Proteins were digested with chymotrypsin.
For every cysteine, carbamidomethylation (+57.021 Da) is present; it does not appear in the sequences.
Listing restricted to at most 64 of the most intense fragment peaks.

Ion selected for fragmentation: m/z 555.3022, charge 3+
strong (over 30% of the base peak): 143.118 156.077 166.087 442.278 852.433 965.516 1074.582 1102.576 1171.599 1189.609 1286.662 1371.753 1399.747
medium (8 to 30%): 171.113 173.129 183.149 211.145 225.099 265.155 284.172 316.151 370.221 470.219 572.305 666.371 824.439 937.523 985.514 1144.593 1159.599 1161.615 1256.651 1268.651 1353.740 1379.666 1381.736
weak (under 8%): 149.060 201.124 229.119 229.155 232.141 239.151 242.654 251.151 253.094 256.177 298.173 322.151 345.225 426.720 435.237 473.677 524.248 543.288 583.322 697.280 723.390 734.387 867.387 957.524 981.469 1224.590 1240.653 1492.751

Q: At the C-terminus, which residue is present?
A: Phenylalanine (F)

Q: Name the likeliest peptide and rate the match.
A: VRNPQAGELHSPIVF - very strong, 99%

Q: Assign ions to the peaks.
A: 166.087 is y1, 265.155 is y2, 256.177 is b2, 370.221 is b3, 298.173 is b5++, 666.371 is b6, 723.390 is b7, 852.433 is b8, 426.720 is b8++, 965.516 is b9, 1102.576 is b10, 1189.609 is b11, 1286.662 is b12, 1399.747 is b13, 239.151 is b2-NH3, 1171.599 is b11-H2O, 1268.651 is b12-H2O, 1381.736 is b13-H2O, 824.439 is a8, 937.523 is a9, 1074.582 is a10, 1161.615 is a11, 1371.753 is a13, 183.149 is PI-CO internal, 211.145 is PI internal, 225.099 is HS internal, 251.151 is LH internal, 322.151 is HSP internal, 435.237 is LHSP internal

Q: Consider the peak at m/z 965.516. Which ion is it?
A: That's b9 at m/z 965.516, in other words the first 9 residues (VRNPQAGEL), charge 1+.